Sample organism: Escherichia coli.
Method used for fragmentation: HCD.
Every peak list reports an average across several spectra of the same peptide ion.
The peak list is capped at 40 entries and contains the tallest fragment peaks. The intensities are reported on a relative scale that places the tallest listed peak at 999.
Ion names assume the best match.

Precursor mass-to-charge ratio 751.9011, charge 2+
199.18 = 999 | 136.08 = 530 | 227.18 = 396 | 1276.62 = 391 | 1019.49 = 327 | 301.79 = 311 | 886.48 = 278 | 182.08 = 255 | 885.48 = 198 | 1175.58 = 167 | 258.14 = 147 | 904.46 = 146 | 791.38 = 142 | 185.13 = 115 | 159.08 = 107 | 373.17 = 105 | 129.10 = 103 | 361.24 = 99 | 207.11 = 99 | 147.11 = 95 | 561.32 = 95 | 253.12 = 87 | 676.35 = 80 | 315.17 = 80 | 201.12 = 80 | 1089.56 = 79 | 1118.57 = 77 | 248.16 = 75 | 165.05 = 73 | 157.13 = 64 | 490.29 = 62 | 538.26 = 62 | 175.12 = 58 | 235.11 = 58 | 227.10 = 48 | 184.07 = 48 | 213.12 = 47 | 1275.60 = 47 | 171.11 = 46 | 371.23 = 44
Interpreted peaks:
| m/z | ion |
|---|---|
| 147.11 | y1 +K |
| 248.16 | y2 +T |
| 361.24 | y3 +L |
| 490.29 | y4 +E |
| 561.32 | y5 +A |
| 676.35 | y6 +D |
| 791.38 | y7 +D |
| 904.46 | y8 +L |
| 1019.49 | y9 +D |
| 1175.58 | y11 +GV |
| 1276.62 | y12 +T |
| 227.18 | b2 +LI |
| 129.10 | y1-H2O |
| 199.18 | a2 |
| 159.08 | int(TG) |
| 258.14 | int(TGV) |
| 371.23 | int(ITGV) |
| 373.17 | int(TGVD) |
Ranking:
#1 LITGVDLDDAELTK | confident, 99%
Molecular formula: C65H111N15O25
Monoisotopic mass: 1501.7876 Da
Intensity explained: 57%
From protein: Uncharacterized protein YciH (yciH, P08245)
Protein positions: 49-62
Taxon: Escherichia coli
Order not fixed by the main ion series: G4-V5